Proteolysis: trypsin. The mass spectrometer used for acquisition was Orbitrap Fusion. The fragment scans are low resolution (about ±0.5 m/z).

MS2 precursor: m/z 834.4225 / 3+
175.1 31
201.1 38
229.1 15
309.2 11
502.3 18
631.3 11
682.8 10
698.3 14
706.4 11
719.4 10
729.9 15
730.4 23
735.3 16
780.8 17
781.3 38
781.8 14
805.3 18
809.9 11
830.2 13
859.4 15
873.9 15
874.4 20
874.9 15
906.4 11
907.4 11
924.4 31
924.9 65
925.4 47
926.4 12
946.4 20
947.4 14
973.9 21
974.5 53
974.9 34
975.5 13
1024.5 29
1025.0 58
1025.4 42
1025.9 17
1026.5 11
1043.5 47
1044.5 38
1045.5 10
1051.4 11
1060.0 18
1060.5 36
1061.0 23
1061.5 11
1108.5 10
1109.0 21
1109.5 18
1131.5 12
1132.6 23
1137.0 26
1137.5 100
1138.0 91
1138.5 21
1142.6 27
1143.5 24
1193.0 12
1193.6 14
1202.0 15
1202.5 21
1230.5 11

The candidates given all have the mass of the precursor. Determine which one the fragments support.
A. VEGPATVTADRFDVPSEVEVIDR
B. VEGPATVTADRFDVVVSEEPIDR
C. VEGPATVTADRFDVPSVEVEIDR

A, sequence VEGPATVTADRFDVPSEVEVIDR.

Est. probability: 99%
Matched peaks: 175.1 [y1], 502.3 [y4], 631.3 [y5], 730.4 [y6], 859.4 [y7], 946.4 [y8], 1043.5 [y9], 1142.6 [y10], 781.3 [y13++], 874.4 [y15++], 924.9 [y16++], 974.5 [y17++], 1025.0 [y18++], 1060.5 [y19++], 1109.0 [y20++], 1137.5 [y21++], 1202.0 [y22++], 229.1 [b2], 729.9 [b14++], 201.1 [a2], 947.4 [y8 M+1], 1044.5 [y9 M+1], 1143.5 [y10 M+1]